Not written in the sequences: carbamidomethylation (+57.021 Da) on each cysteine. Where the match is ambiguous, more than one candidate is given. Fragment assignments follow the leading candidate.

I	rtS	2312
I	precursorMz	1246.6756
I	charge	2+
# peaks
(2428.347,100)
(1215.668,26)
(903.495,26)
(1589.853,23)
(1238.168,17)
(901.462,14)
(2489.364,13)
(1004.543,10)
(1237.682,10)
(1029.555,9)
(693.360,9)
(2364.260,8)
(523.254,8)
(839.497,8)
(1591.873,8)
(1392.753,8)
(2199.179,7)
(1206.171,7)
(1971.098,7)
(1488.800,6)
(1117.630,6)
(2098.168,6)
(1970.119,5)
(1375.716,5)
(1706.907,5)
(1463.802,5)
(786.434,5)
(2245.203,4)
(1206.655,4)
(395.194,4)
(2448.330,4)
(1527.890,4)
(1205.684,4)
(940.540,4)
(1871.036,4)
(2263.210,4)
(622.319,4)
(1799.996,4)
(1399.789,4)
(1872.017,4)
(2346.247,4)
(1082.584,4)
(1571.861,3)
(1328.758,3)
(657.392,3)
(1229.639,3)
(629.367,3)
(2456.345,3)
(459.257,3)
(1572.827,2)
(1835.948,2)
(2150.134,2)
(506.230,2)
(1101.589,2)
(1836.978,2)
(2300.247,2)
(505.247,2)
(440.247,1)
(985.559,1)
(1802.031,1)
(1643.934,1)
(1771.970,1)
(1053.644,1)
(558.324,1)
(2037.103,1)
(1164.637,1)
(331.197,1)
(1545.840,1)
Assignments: {"395.19": "y3 +M[Oxidation]TK", "523.25": "y4 +Q", "622.32": "y5 +V", "693.36": "y6 +A", "903.50": "y8 +PI", "1004.54": "y9 +T", "1117.63": "y10 +L", "1392.75": "y12 +FQ", "1463.80": "y13 +A", "1591.87": "y14 +K", "1706.91": "y15 +D", "1835.95": "y16 +E", "2150.13": "y19 +NSL", "2263.21": "y20 +L", "2364.26": "y21 +T", "657.39": "b6", "786.43": "b7 +E", "901.46": "b8 +D", "1029.56": "b9 +K", "1375.72": "b12 +AFQ", "1488.80": "b13 +L", "1589.85": "b14 +T", "1800.00": "b16 +PI", "1871.04": "b17 +A", "1970.12": "b18 +V", "985.56": "b18 2+", "2098.17": "b19 +Q", "2245.20": "b20 +M[Oxidation]", "2346.25": "b21 +T", "331.20": "y3-CH4SO", "459.26": "y4-CH4SO", "505.25": "y4-H2O", "506.23": "y4-NH3", "558.32": "y5-CH4SO", "839.50": "y8-CH4SO", "940.54": "y9-CH4SO", "1328.76": "y12-CH4SO", "1399.79": "y13-CH4SO", "1527.89": "y14-CH4SO", "2300.25": "y21-CH4SO", "440.25": "b4-NH3", "1082.58": "b10-H2O", "1229.64": "b11-H2O", "1571.86": "b14-H2O", "1572.83": "b14-NH3", "1164.64": "b21-H2O 2+", "1237.68": "precursor-H2O 2+", "1238.17": "precursor-NH3 2+"}
First choice: KTLNSLEDKAFQLTPIAVQM[Oxidation]TK
How sure: secure, 99%
Mods: oxidation on M20
Molecular formula: C110H186N28O35S
Theoretical neutral mass: 2491.3356 Da
Bond coverage: 17 of 21
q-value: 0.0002

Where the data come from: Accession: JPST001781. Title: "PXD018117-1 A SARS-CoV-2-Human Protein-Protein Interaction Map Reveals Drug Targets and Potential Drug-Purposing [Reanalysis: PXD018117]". Proteolysis was carried out with trypsin. The instrument was Q Exactive Plus.